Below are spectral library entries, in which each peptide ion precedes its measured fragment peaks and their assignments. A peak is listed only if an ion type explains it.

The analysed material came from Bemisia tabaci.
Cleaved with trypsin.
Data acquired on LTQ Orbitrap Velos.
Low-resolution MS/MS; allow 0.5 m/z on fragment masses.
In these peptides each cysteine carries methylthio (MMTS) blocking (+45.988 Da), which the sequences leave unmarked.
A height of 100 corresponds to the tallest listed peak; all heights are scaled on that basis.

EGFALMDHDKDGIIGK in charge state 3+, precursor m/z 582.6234
productMz 487.33, int 3, id y5
productMz 491.96, int 11, id y9(2+)
productMz 520.72, int 9, id y14(3+)
productMz 540.38, int 3, id y10-H2O(2+)
productMz 549.35, int 21, id y10(2+)
productMz 602.32, int 6, id y6
productMz 603.29, int 2, id y6 iso1
productMz 614.91, int 100, id y11(2+)
productMz 662.45, int 4, id y12-H2O(2+)
productMz 671.46, int 50, id y12(2+)
productMz 763.09, int 3, id b14-H2O(2+)
productMz 780.57, int 5, id y14(2+)
productMz 791.54, int 3, id b15-H2O(2+)
productMz 998.34, int 3, id b9-H2O
Estimated confidence: confident

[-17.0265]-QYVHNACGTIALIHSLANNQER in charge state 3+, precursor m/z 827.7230
productMz 511.25, int 21, id b4
productMz 534.84, int 47, id y9(2+)
productMz 558.83, int 9, id b10(2+)
productMz 594.41, int 23, id b11(2+)
productMz 625.18, int 26, id b5
productMz 650.93, int 9, id b12(2+)
productMz 683.50, int 11, id y12(2+)
productMz 696.19, int 29, id b6
productMz 703.61, int 76, id y19(3+)
productMz 731.26, int 60, id y6
productMz 732.35, int 17, id y6 iso1
productMz 776.06, int 47, id b14(2+)
productMz 819.62, int 23, id b15(2+)
productMz 844.39, int 39, id y7
productMz 845.35, int 25, id y7 iso1
productMz 876.13, int 14, id b16(2+)
productMz 893.54, int 36, id y16(2+)
productMz 911.68, int 28, id b17(2+)
productMz 914.37, int 10, id y8-NH3
productMz 929.08, int 45, id y17(2+)
productMz 931.39, int 100, id y8
productMz 932.37, int 37, id y8 iso1
productMz 968.59, int 19, id b18(2+)
productMz 985.69, int 67, id y18(2+)
productMz 1003.15, int 10, id b9
productMz 1054.58, int 10, id y19(2+)
productMz 1068.38, int 78, id y9
productMz 1069.40, int 33, id y9 iso1
productMz 1154.07, int 16, id b21(2+)
productMz 1181.44, int 15, id y10
productMz 1187.32, int 30, id b11
productMz 1188.37, int 14, id b11 iso1
productMz 1300.43, int 27, id b12
productMz 1301.35, int 18, id b12 iso1
productMz 1413.53, int 34, id b13
productMz 1414.49, int 26, id b13 iso1
Estimated confidence: probable

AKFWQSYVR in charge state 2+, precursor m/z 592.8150
productMz 200.18, int 12, id b2
productMz 347.39, int 19, id b3
productMz 493.40, int 7, id y7(2+)
productMz 524.16, int 30, id y4
productMz 557.28, int 22, id y8(2+)
productMz 583.52, int 39, id parent-H2O(2+)
productMz 652.30, int 34, id y5
productMz 653.37, int 10, id y5 iso1
productMz 661.37, int 6, id b5
productMz 838.35, int 57, id y6
productMz 839.46, int 28, id y6 iso1
productMz 985.33, int 100, id y7
productMz 986.32, int 44, id y7 iso1
Estimated confidence: confident

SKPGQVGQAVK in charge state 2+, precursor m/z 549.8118
productMz 198.10, int 3, id b2-H2O
productMz 216.08, int 12, id b2
productMz 442.52, int 62, id y9(2+)
productMz 502.29, int 4, id y5
productMz 503.32, int 1, id y5 iso1
productMz 597.32, int 1, id b6
productMz 601.39, int 5, id y6
productMz 782.38, int 1, id b8
productMz 786.42, int 3, id y8
productMz 853.44, int 1, id b9
productMz 883.42, int 100, id y9
productMz 884.41, int 41, id y9 iso1
productMz 952.38, int 5, id b10
productMz 953.41, int 2, id b10 iso1
Estimated confidence: probable

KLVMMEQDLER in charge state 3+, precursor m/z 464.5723
productMz 175.15, int 5, id y1
productMz 242.20, int 6, id b2
productMz 266.85, int 6, id y4(2+)
productMz 304.43, int 28, id y2
productMz 330.92, int 28, id y5(2+)
productMz 367.03, int 33, id b6(2+)
productMz 395.56, int 25, id y6(2+)
productMz 417.38, int 39, id y3
productMz 430.95, int 65, id b7(2+)
productMz 472.36, int 53, id b4
productMz 473.41, int 7, id b4 iso1
productMz 488.40, int 34, id b8(2+)
productMz 526.34, int 47, id y8(2+)
productMz 532.25, int 100, id y4
productMz 533.29, int 15, id y4 iso1
productMz 544.95, int 19, id b9(2+)
productMz 603.30, int 48, id b5
productMz 604.32, int 14, id b5 iso1
productMz 609.41, int 9, id b10(2+)
productMz 632.41, int 6, id y10(2+)
productMz 660.31, int 52, id y5
productMz 661.40, int 10, id y5 iso1
productMz 732.37, int 30, id b6
productMz 733.34, int 7, id b6 iso1
productMz 789.33, int 11, id y6
productMz 860.38, int 5, id b7
Estimated confidence: confident